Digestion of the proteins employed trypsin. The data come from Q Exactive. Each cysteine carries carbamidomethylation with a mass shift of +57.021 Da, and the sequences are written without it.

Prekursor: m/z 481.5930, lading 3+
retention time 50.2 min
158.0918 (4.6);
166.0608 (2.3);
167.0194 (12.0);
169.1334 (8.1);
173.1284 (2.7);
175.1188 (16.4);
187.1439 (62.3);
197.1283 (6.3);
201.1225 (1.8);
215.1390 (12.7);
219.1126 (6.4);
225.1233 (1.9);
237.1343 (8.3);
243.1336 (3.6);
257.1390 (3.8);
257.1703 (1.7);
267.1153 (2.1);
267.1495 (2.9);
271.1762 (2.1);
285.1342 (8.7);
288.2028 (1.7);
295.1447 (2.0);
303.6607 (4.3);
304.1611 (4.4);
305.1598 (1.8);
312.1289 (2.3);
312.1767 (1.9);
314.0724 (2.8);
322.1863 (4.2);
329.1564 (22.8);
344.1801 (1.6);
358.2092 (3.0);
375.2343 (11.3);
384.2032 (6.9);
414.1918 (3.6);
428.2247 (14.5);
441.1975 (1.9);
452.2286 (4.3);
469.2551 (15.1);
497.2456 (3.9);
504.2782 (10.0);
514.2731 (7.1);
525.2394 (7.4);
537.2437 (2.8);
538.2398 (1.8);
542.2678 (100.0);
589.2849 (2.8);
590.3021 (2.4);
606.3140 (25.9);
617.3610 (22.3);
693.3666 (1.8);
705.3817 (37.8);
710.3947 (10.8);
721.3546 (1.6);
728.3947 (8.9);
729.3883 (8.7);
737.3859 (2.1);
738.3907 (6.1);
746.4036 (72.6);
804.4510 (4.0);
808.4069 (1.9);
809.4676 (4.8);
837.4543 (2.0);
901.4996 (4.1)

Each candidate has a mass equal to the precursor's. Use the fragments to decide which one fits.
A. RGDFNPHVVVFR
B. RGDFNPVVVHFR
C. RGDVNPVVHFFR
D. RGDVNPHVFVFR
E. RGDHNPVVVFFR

C, namely RGDVNPVVHFFR. Matched b and y ions: 3 for A, 3 for B, 13 for C, 7 for D and 4 for E.

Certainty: confident, 99%
Fragment assignments:
175.1188 y1
322.1863 y2
469.2551 y3
606.3140 y4
303.6607 y4^2
705.3817 y5
804.4510 y6
901.4996 y7
329.1564 b3
428.2247 b4
542.2678 b5
738.3907 b7
837.4543 b8
158.0918 y1-17
305.1598 y2-17
452.2286 y3-17
589.2849 y4-17
295.1447 y4-17^2
312.1289 b3-17
525.2394 b5-17
514.2731 a5
710.3947 a7
809.4676 a8
169.1334 int PV-28
197.1283 int PV
237.1343 int VH
257.1390 int HF-28
285.1342 int HF
384.2032 int VHF